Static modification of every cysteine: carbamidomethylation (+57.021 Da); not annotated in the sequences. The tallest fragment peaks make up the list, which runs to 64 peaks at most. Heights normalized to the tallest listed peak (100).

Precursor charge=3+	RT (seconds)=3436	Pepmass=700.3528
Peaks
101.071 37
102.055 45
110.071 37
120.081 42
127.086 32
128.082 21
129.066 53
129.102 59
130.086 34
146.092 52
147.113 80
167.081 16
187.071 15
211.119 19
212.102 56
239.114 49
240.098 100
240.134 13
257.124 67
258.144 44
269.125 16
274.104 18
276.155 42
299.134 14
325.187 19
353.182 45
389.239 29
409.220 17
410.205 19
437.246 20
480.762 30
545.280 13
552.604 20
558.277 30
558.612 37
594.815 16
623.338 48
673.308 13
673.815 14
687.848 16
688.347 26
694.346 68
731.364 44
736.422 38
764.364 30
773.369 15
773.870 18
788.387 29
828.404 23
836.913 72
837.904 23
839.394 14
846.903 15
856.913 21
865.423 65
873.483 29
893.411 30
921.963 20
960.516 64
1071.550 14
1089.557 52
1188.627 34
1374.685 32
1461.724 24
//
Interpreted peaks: a1 = 101.071, E immonium = 102.055, H immonium = 110.071, F immonium = 120.081, y1-18 = 129.102, y1-17 = 130.086, y1 = 147.113, int. GE = 187.071, int. PN = 212.102, b2-18 = 239.114, b2-17 = 240.098, b2 = 257.124, y2-18 = 258.144, int. GPN = 269.125, int. SGE = 274.104, y2 = 276.155, int. PNS = 299.134, b3-17 = 353.182, y3 = 389.239, b4-18 = 409.220, b4-17 = 410.205, y7^2 = 437.246, y8^2 = 480.762, y9^2 = 545.280, y10^2 = 594.815, y5 = 623.338, b13-18^2 = 673.308, b13-18^2 iso1 = 673.815, y12^2 = 687.848, y12^2 iso1 = 688.347, parent-18^3 = 694.346, y13^2 = 731.364, y6 = 736.422, b8-18 = 764.364, b15-18^2 = 773.369, b15-18^2 iso1 = 773.870, y14^2 = 788.387, y15-17^2 = 828.404, y15^2 = 836.913, b16-18^2 = 846.903, y16-17^2 = 856.913, y16^2 = 865.423, y7 = 873.483, b9-18 = 893.411, y17^2 = 921.963, y8 = 960.516, y9-18 = 1071.550, y9 = 1089.557, y10 = 1188.627, y12 = 1374.685, y13 = 1461.724
Ranking: {"QQLGPNSGEVESHLSFLEK": "99%"}
Modified residues: none
Formula: C91H143N25O32
Calculated monoisotopic mass: 2098.0331 Da
Cleavages seen: 15 of 18
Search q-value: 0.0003
From protein: Apolipoprotein A-IV (Apoa4, P06728)
Species: Mus musculus
Stretches of unproven order: G8-E9, S15-F16

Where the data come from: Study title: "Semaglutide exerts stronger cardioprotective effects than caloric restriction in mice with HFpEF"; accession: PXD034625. The biological source of the sample is Mus musculus. Sample conditions: material: blood plasma. Digestion: trypsin. Note that fragmentation was by HCD.